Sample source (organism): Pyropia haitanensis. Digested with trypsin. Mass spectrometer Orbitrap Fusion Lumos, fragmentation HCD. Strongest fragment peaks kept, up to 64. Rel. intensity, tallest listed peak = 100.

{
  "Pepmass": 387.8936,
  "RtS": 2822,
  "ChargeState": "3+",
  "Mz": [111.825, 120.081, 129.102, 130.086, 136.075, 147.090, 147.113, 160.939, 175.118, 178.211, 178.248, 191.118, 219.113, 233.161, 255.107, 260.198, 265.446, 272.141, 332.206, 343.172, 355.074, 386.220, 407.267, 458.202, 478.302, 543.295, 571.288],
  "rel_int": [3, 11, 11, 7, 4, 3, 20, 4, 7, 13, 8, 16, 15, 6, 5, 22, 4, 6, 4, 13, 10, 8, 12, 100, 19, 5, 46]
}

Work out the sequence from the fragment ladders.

A precursor at m/z 387.8936 with charge 3+ means a neutral mass of 1160.659 Da.

We read the y series from the C-terminus, starting from water plus a proton (19.018):
y1 147.113: +128.095 = K
y2 260.198: +113.085 = L/I
y3 407.267: +147.069 = F
y4 478.302: +71.035 = A
What remains between the final y ion and the whole peptide (MH+)? 683.36 = residues not identified by this step

b series, reading in from the N-terminus, initial value a proton (1.007):
b2 272.141: +271.134 = a gap that may be D + R (this step gives no order)
b3 343.172: +71.031 = A
b4 458.202: +115.030 = D
b5 571.288: +113.086 = L/I

Between the cleavages of b 571.288 and y 478.302, by the precursor mass: 113.08 = L/I

Together the steps give {271.134}ADLLAFLK, with each open stretch written as its mass. Mass does not tell L from I, so L stands for either.

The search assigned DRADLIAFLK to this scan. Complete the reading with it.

271.134: DR, 271.128 by calculation
Its calculated mass is 1160.655 Da, and the precursor gives 1160.659.

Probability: 0.99
Annotation: 120.081 (imm. F) | 129.102 (y1-H2O) | 130.086 (y1-NH3) | 147.113 (y1) | 191.118 (int(AF-CO)) | 219.113 (int(AF)) | 255.107 (b2-NH3) | 260.198 (y2) | 272.141 (b2) | 343.172 (b3) | 407.267 (y3) | 458.202 (b4) | 478.302 (y4) | 543.295 (a5) | 571.288 (b5)